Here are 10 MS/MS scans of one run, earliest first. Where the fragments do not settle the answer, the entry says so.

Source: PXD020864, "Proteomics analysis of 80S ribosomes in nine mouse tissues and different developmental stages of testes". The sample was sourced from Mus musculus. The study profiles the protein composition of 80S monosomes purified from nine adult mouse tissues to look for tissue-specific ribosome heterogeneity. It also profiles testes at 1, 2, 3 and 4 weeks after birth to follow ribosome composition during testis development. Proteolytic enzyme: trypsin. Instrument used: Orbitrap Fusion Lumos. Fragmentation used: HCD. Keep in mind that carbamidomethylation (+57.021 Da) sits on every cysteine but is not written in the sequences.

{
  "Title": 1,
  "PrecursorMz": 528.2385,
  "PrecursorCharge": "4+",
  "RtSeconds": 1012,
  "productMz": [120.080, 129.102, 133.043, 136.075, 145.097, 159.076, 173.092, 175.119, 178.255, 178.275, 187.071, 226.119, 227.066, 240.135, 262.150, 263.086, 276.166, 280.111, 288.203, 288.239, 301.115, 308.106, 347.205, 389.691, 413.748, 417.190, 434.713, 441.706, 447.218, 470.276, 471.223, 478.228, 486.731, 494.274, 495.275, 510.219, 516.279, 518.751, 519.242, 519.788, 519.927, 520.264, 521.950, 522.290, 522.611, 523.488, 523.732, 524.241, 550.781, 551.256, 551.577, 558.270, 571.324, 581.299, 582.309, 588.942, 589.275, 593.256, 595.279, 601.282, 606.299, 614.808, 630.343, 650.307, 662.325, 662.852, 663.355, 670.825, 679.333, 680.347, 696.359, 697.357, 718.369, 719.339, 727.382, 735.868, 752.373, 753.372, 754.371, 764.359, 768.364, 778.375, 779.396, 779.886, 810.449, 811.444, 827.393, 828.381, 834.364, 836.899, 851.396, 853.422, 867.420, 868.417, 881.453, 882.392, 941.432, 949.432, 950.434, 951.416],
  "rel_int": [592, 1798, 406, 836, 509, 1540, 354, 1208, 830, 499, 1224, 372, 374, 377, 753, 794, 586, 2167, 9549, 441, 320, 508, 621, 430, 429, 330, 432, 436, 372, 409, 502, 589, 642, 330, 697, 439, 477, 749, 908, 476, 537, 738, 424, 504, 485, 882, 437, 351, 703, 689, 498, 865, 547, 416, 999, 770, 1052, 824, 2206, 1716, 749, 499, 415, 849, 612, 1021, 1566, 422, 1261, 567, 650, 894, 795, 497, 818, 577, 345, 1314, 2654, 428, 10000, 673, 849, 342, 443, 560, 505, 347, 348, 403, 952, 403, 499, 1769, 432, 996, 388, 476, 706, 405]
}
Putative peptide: CFEDSLEQKGHGKDSESR via the M+1 peak
Probability: 0.99
Chemical formula: C85H133N27O34S
Taxon: Mus musculus
Peak annotations:
280.111,a2
601.282,y16^3
679.333,y12^2
175.119,y1
523.488,precursor-H2O^4
558.270,y15^3
779.396,y14^2
650.307,y17^3
593.256,y5
262.150,y2
606.299,y11-NH3^2
520.264,y14^3 iso1
550.781,y10^2
778.375,y7
486.731,y9^2
120.080,imm(F)
478.228,y4
735.868,y13^2
519.927,y14^3
308.106,b2
614.808,y11^2
523.732,precursor-NH3^4
389.691,y7^2
670.825,y12-NH3^2
133.043,a1
836.899,y15^2
828.381,y15-NH3^2

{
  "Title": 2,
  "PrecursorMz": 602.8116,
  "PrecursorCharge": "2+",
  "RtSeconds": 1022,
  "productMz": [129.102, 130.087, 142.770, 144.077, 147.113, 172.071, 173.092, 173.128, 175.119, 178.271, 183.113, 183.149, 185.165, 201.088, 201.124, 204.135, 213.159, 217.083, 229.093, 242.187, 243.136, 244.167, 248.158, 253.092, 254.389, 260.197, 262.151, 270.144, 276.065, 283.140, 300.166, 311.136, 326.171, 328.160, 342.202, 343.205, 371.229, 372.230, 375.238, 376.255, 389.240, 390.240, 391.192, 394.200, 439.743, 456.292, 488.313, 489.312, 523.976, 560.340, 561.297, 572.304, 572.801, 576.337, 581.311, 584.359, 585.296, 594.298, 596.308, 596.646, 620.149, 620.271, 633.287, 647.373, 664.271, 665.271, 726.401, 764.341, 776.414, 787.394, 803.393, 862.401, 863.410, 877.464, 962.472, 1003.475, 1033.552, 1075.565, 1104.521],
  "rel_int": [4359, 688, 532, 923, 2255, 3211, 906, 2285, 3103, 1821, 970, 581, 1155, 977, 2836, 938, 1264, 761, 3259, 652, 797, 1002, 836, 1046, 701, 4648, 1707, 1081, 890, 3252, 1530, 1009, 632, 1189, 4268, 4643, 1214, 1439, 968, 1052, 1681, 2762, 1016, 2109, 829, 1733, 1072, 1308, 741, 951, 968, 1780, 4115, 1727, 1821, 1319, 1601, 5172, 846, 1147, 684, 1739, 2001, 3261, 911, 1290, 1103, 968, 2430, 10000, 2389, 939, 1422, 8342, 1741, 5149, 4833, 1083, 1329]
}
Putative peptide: [Carbamyl]-QGVTEAAEKTK
Probability: 0.85
Chemical formula: C49H85N15O20
Peak annotations:
877.464,y8
594.298,precursor-NH3^2
1033.552,y10
129.102,y1-H2O
647.373,y6
229.093,b2
172.071,b1
776.414,y7
147.113,y1
576.337,y5
300.166,a3
328.160,b3
376.255,y3
311.136,b3-NH3
144.077,a1
248.158,y2
130.087,y1-NH3

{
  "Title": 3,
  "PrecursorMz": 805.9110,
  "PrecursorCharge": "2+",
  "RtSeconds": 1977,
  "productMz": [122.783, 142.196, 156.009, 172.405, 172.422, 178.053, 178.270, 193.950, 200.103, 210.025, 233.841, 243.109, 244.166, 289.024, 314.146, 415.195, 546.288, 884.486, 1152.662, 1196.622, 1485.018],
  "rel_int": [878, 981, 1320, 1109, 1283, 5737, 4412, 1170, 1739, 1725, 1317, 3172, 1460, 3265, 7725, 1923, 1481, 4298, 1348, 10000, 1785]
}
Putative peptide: [Carbamyl]-AQATPSQPLQSSQPK
Probability: 0.40
Peak annotations:
1196.622,y11
314.146,b3
884.486,y8
243.109,b2
415.195,b4
200.103,QA internal
546.288,y5
244.166,y2

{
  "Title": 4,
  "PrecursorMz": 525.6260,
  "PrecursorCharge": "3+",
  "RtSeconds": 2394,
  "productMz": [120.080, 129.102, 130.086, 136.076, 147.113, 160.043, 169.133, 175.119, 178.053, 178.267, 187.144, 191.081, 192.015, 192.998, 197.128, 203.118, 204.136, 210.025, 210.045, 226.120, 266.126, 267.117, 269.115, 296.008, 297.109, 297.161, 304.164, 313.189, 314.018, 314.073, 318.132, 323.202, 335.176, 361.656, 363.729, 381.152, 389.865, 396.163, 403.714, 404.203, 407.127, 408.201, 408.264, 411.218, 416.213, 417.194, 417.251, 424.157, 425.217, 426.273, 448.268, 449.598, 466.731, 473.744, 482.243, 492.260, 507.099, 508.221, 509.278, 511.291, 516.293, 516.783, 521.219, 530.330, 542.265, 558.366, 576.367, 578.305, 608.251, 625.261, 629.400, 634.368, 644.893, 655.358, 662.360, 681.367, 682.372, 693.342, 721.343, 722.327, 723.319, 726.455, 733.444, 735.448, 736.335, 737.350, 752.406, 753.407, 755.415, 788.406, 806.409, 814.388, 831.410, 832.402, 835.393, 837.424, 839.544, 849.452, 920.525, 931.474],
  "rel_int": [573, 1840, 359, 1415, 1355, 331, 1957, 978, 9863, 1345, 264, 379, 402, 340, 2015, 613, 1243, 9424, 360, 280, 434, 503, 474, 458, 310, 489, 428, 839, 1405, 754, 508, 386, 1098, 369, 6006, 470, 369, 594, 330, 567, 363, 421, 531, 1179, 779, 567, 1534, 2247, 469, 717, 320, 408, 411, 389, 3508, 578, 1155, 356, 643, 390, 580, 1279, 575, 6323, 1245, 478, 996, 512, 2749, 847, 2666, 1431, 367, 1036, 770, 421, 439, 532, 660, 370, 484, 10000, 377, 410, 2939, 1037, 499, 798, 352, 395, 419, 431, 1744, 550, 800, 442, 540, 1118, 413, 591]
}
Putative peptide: [Carbamyl]-DQHPSKIPVIIER
Probability: 0.75
Peak annotations:
726.455,y6
530.330,y4
363.729,y6^2
736.335,b6
608.251,b5
629.400,y5
424.157,b3
831.410,b7-H2O
417.251,y3
576.367,y10^2
175.119,y1
313.189,PSK internal
416.213,b7-H2O^2
426.273,PSKI internal
396.163,a3
521.219,b4
832.402,b7-NH3
839.544,y7
425.217,b7^2
304.164,y2
473.744,b8^2
644.893,y11^2
407.127,b3-NH3

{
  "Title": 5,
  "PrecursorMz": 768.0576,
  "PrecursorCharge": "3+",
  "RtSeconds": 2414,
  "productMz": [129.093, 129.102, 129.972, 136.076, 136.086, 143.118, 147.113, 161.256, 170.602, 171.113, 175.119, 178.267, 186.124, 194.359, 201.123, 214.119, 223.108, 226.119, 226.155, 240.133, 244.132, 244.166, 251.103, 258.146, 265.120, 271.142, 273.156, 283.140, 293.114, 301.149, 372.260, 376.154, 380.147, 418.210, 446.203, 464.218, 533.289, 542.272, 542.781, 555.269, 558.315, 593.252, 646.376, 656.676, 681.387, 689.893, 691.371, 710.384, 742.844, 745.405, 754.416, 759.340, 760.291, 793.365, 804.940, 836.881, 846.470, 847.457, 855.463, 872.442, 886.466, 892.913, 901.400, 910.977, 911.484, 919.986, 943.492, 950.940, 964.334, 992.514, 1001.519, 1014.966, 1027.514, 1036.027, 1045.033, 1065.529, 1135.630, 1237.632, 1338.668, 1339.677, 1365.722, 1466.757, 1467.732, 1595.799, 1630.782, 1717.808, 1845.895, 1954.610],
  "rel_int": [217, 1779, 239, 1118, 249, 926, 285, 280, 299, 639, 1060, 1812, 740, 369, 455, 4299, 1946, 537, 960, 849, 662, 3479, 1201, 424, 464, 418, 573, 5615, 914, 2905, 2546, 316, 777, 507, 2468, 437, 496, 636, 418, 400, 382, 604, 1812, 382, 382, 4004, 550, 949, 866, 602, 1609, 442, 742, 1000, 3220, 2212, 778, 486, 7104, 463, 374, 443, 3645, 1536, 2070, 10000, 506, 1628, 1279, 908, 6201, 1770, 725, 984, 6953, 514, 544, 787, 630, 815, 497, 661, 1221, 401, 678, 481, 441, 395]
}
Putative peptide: [Carbamyl]-GLSYETTESPRPVGQVADKPK
Probability: 0.70
Peak annotations:
919.986,y17^2
855.463,y16^2
1045.033,y19^2
1001.519,y18^2
283.140,b3-H2O
214.119,b2
689.893,y13^2
244.166,y2
804.940,y15^2
301.149,b3
372.260,y3
446.203,b4-H2O
911.484,y17-H2O^2 iso1
223.108,SY-CO internal
646.376,y12^2
129.102,y1-H2O
754.416,y14^2
910.977,y17-H2O^2
251.103,SY internal
136.076,imm(Y)
1036.027,y19-H2O^2
226.155,y2-H2O
143.118,VA-CO internal
293.114,YE internal
992.514,y18-H2O^2
380.147,SYE internal
186.124,a2
171.113,VA internal
593.252,b5
745.405,y14-H2O^2
273.156,a3
265.120,YE-CO internal
201.123,LS internal
464.218,b4
681.387,y13-NH3^2
147.113,y1

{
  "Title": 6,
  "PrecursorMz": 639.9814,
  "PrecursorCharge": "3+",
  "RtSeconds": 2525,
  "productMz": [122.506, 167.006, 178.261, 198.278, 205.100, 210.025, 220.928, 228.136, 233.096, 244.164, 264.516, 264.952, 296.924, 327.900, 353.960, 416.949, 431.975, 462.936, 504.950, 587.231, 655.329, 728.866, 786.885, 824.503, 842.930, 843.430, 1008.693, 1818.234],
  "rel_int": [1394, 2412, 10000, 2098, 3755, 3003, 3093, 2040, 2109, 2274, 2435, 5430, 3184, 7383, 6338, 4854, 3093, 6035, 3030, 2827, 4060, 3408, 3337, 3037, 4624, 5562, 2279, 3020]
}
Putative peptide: TMLDFPQHVSSDREVR via the M+1 peak
Probability: 0.60
Peak annotations:
843.430,y14^2 iso1
842.930,y14^2
655.329,y11^2
205.100,a2
728.866,y12^2
233.096,b2

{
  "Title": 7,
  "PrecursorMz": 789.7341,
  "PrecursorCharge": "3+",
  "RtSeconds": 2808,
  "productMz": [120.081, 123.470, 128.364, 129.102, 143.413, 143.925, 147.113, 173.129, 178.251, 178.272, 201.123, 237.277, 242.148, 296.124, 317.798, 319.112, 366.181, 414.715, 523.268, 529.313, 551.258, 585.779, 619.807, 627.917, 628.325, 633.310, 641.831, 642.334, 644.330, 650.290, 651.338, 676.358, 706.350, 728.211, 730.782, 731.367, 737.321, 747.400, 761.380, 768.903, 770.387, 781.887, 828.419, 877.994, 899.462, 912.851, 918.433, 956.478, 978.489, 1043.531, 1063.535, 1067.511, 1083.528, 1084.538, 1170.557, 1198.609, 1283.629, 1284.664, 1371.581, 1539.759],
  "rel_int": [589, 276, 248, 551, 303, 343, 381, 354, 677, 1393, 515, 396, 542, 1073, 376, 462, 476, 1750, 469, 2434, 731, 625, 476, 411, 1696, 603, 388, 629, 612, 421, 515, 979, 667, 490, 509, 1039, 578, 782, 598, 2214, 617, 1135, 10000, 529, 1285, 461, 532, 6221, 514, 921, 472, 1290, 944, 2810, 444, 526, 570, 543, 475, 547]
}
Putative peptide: LGDQHADKAFSIQGAPSDSGPLR
Probability: 0.90
Chemical formula: C101H159N31O35
Peak annotations:
828.419,y8
956.478,y10
1084.538,y11
529.313,y5
414.715,y8^2
1067.511,y11-NH3
899.462,y9
731.367,y7
1083.528,b10
551.258,b5
706.350,b13^2
642.334,b12^2
585.779,b11^2
770.387,b15^2
644.330,y6
633.310,b12-H2O^2
761.380,b15-H2O^2
120.081,imm(F)
737.321,b7
1283.629,b12
1539.759,b15
1284.664,y13
242.148,IQ internal
918.433,b9-H2O
201.123,SI internal
366.181,y7^2
1170.557,b11
173.129,SI-CO internal

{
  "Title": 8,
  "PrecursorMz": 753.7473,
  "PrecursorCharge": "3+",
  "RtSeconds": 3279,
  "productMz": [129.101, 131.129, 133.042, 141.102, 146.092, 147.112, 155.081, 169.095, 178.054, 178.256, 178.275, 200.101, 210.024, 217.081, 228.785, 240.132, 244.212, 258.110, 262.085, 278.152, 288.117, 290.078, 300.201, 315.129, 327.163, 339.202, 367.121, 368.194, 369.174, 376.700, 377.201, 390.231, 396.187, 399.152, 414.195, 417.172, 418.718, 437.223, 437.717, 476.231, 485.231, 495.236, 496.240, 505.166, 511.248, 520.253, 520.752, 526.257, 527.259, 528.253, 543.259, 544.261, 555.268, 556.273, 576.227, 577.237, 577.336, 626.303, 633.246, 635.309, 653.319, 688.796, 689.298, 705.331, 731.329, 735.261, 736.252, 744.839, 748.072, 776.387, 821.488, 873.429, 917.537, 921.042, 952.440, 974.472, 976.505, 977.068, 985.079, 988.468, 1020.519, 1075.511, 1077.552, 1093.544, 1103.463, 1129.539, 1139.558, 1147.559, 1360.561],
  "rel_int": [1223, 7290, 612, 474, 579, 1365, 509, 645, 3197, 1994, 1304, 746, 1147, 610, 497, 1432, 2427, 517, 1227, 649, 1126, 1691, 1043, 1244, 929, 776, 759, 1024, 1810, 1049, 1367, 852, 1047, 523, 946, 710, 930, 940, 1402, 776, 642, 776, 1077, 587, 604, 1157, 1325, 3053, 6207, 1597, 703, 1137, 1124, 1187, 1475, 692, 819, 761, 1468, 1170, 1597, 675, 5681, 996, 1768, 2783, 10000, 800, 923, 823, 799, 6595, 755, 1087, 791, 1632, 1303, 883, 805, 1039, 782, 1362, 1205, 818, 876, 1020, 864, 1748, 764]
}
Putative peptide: CEQSLLKEPQKVQLVSIMK via the M+1 peak
Probability: 0.90
Chemical formula: C98H172N26O30S2
Taxon: Mus musculus
Peak annotations:
731.329,b6
290.078,b2
147.112,y1
262.085,a2
129.101,y1-H2O
921.042,y16^2
988.468,b8
776.387,b13-NH3^2
577.336,y5
985.079,y17^2
917.537,y8
543.259,b9^2
278.152,y2
133.042,a1
505.166,b4

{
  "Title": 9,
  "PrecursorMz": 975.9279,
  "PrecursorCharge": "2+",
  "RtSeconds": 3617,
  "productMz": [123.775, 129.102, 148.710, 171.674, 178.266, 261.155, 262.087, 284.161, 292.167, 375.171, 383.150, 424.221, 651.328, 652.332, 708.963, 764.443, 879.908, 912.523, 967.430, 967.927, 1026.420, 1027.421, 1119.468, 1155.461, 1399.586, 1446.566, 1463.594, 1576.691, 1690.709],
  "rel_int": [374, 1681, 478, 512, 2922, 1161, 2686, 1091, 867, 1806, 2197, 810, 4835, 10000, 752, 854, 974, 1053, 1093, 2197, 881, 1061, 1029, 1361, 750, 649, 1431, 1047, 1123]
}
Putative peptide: TCLLNETGDEPFQYKN + a sodium ion in place of a proton (+21.982 Da) (site open)
Probability: 0.90
Peak annotations:
262.087,b2
967.927,precursor-NH3^2 iso1
375.171,b3
1463.594,y12
1155.461,b10
261.155,y2
1690.709,b14
967.430,precursor-NH3^2
1027.421,b9 iso1
1576.691,y13
1119.468,y9
1026.420,b9
424.221,y3
1399.586,b12
1446.566,y12-NH3

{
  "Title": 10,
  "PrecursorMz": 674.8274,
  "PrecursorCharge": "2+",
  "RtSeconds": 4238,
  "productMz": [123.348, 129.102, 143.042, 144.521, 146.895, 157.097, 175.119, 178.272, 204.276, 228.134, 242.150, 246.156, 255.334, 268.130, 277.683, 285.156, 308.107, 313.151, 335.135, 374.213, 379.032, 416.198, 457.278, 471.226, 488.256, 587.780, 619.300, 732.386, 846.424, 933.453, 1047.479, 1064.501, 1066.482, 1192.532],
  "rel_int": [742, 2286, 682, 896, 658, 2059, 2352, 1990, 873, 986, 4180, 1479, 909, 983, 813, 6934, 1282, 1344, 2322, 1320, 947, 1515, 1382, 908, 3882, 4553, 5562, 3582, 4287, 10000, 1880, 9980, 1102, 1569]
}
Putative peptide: [Carbamyl]-IQMSNLMNQAR
Probability: 0.90
Chemical formula: C53H93N19O18S2
Taxon: Mus musculus
Peak annotations:
933.453,y8
1064.501,y9
285.156,b2
619.300,y5
587.780,y10-H2O^2
846.424,y7
488.256,y4
732.386,y6
175.119,y1
129.102,a1
157.097,b1
1047.479,y9-NH3
416.198,b3
246.156,y2
374.213,y3
228.134,NL internal
268.130,b2-NH3
471.226,y4-NH3